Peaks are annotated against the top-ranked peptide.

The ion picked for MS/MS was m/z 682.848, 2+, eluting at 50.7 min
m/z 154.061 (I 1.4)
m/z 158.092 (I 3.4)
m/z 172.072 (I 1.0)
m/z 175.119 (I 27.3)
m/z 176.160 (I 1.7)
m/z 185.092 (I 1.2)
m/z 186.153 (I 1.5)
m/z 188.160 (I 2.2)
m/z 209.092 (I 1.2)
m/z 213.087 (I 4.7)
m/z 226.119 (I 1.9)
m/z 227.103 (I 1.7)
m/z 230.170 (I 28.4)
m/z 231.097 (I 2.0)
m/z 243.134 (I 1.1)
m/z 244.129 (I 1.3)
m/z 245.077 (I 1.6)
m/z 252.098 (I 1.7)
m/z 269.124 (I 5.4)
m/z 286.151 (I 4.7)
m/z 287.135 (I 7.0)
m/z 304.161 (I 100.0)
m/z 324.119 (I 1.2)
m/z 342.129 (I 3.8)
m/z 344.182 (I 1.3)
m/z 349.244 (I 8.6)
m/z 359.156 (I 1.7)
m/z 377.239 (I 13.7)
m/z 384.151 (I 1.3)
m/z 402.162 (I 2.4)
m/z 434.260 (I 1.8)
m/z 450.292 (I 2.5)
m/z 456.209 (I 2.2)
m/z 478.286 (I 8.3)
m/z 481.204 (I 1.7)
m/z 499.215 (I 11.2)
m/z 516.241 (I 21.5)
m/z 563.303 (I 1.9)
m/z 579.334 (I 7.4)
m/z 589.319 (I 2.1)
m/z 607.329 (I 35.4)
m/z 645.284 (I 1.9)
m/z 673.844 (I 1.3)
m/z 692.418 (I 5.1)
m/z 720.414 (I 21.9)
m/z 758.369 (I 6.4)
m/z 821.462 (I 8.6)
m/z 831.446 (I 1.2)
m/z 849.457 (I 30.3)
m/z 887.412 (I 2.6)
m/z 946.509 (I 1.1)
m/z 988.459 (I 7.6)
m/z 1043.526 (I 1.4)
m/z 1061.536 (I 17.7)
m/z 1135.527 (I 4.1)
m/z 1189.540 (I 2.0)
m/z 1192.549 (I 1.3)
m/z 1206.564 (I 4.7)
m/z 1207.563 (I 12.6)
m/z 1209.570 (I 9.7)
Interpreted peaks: 175.119 = y(1), 304.161 = y(2), 516.241 = y(4), 645.284 = y(5), 758.369 = y(6), 887.412 = y(7), 988.459 = y(8), 377.239 = b(1), 478.286 = b(2), 607.329 = b(3), 720.414 = b(4), 849.457 = b(5), 946.509 = b(6), 1061.536 = b(7), 158.092 = y(1)-NH3, 286.151 = y(2)-H2O, 287.135 = y(2)-NH3, 402.162 = y(3)-NH3, 499.215 = y(4)-NH3, 589.319 = b(3)-H2O, 831.446 = b(5)-H2O, 1043.526 = b(7)-H2O, 349.244 = a(1), 450.292 = a(2), 579.334 = a(3), 692.418 = a(4), 821.462 = a(5), 673.844 = precursor-H2O++, 185.092 = internal PD-CO, 209.092 = internal EP-H2O, 213.087 = internal PD, 227.103 = internal EP, 231.097 = internal TE, 243.134 = internal EL, 245.077 = internal DE, 324.119 = internal EPD-H2O, 342.129 = internal EPD, 344.182 = internal TEL, 230.170 = tag ion
Assignment: [+229.1629]-FTELEPDER
Conf.: 0.99
PTMs: a TMT 6/10/11-plex tag on the N-terminus
Share of listed intensity explained: 87%
Cleavages seen: 8 of 8
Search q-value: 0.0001
From protein: Innexin inx2 (Inx2, Q9V427)
Location: 216-224
Taxon: Drosophila melanogaster
Measured neutral mass: 1363.681 Da

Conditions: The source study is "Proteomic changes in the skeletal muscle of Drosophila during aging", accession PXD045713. Taxon: Drosophila melanogaster. Conditions of this sample: run type: fraction series; strain: w1118; material: thorax (skeletal muscle), male; mixed conditions: age 1 week and 8 weeks; fraction: 6. The peptides come from proteins digested with trypsin. Instrument used: Orbitrap Fusion. Fragmentation used: HCD.